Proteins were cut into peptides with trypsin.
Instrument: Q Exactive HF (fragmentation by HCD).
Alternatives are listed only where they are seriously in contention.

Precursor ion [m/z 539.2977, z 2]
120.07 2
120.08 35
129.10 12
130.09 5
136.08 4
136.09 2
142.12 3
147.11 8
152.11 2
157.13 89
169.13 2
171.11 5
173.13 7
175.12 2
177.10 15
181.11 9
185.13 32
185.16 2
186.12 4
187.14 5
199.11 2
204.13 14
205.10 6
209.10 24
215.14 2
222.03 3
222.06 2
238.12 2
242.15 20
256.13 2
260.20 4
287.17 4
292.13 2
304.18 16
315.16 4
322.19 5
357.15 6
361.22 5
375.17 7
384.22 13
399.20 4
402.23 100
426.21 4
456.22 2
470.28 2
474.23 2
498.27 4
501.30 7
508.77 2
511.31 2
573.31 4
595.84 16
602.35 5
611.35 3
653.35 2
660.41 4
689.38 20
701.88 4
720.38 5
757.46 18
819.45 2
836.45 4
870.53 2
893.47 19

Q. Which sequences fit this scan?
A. ALGFSTVPTGK
Probability: 0.99

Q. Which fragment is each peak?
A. 147.11 is y1; 204.13 is y2; 402.23 is y4; 501.30 is y5; 602.35 is y6; 689.38 is y7; 836.45 is y8; 893.47 is y9; 185.13 is b2; 242.15 is b3; 129.10 is y1-H2O; 130.09 is y1-NH3; 186.12 is y2-H2O; 287.17 is y3-H2O; 384.22 is y4-H2O; 157.13 is a2; 171.11 is int LG; 177.10 is int GF-CO; 199.11 is int PT; 205.10 is int GF; 238.12 is int PTG-H2O; 256.13 is int PTG; 292.13 is int GFS; 120.08 is immonium F

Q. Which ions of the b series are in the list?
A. b2 and b3.

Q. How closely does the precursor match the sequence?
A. Using the theoretical m/z of 539.3006, one obtains an error of -5.3 ppm.

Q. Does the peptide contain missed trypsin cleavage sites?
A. The peptide contains none.